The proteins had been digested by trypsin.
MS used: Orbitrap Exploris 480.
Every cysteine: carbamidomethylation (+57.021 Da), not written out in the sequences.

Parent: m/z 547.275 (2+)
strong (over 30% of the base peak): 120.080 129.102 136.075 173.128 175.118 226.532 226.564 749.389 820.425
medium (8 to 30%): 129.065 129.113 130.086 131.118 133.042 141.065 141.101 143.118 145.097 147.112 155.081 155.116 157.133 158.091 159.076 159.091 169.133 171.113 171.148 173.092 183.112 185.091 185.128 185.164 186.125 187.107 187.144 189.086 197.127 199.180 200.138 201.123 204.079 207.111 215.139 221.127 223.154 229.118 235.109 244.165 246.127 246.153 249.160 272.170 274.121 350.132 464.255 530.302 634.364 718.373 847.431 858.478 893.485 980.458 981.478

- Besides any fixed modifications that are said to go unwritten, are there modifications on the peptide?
  Negative.

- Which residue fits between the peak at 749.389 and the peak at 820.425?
  Gap: 71.036 | Match: alanine (A) | Residue mass: 71.037

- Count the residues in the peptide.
  The peptide has 10 residues.

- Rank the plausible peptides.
  ICADAVAFAR (almost certain, 99%)

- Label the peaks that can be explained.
  120.080 F immonium; 175.118 y1; 820.425 y8; 749.389 y7; 980.458 y9; 634.364 y6; 158.091 y1-NH3; 274.121 b2; 246.127 a2; 133.042 C(cam) immonium; 246.153 y2; 129.113 R immonium; 464.255 y4

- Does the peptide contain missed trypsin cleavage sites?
  None present.

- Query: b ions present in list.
  b2.

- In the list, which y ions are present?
  y1, y2, y4, y6, y7, y8 and y9.

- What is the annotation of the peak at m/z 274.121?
  That's b2 at m/z 274.121, in other words the first 2 residues (IC), charge 1+.